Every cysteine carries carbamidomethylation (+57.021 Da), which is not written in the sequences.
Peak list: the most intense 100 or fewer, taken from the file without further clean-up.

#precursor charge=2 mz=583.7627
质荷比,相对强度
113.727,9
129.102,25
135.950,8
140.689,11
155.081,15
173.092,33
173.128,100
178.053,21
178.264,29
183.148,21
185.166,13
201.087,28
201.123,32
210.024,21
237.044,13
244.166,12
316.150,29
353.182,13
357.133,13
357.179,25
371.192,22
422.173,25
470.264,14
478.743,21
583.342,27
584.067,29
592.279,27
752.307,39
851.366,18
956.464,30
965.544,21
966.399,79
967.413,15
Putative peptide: TVDVCGICDK - almost certain, 99%
PTMs: only the fixed ones | Error: +0.1 ppm | Bond coverage: 5 of 9 | Source protein: Protein mushroom body miniature (mbm, Q9VPM5) | Organism: Drosophila melanogaster | Order not fixed by the main ion series: T1-V2, G6-I7, C8-K10
Peaks accounted for: 129.102 y1-18, 173.128 a2, 201.123 b2, 316.150 b3, 422.173 y3, 592.279 y5, 752.307 y6, 851.366 y7, 966.399 y8

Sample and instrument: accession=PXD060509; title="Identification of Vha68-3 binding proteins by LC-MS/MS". The material is from Drosophila melanogaster. The study identifies proteins that bind Vha68-3 in Drosophila S2 cells. HA-tagged Vha68-3 was expressed and immunoprecipitated with anti-HA beads, and bound proteins were identified by label-free LC-MS/MS and compared with a control immunoprecipitation. Cleaved with trypsin. Note that the instrument was Orbitrap Fusion Lumos. Peaks come from MaxQuant's processed lists, in which most multiply charged fragments are given as 1+.